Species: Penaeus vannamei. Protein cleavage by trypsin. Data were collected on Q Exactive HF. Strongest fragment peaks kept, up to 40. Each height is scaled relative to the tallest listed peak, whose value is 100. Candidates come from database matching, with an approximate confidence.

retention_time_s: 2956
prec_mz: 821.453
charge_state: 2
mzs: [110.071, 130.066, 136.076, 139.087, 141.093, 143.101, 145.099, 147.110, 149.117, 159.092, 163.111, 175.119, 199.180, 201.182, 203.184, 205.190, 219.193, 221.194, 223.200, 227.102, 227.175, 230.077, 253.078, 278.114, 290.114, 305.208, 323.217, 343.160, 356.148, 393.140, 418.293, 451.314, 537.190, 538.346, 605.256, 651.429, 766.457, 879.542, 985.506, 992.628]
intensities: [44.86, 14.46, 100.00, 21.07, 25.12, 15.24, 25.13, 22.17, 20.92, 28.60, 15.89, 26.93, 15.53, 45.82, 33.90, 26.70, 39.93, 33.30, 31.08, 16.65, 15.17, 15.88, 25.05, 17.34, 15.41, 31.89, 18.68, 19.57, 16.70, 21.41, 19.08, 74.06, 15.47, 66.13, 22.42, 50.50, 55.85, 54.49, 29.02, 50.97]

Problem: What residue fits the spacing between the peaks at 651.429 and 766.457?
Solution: Gap: 115.028 | Match: aspartate (D) | Residue mass: 115.027

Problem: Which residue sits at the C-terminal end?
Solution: Lysine (K).

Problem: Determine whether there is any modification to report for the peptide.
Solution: Yes. Modification list: an iTRAQ 8-plex tag on K12.

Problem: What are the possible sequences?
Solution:
  GSYNDILLDISK[iTRAQ8plex] 99%

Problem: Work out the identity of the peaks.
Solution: imm Y = 136.076; b3-H2O = 290.114; cleaved tag = 305.208; int. NDI = 343.160; int. YND = 393.140; y1 = 451.314; b5 = 537.190; y2 = 538.346; y3 = 651.429; y4 = 766.457; y5 = 879.542; y6 = 992.628

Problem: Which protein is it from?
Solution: Uncharacterized protein (C7M84_016166, A0A3R7QFI6), residues 23 to 34.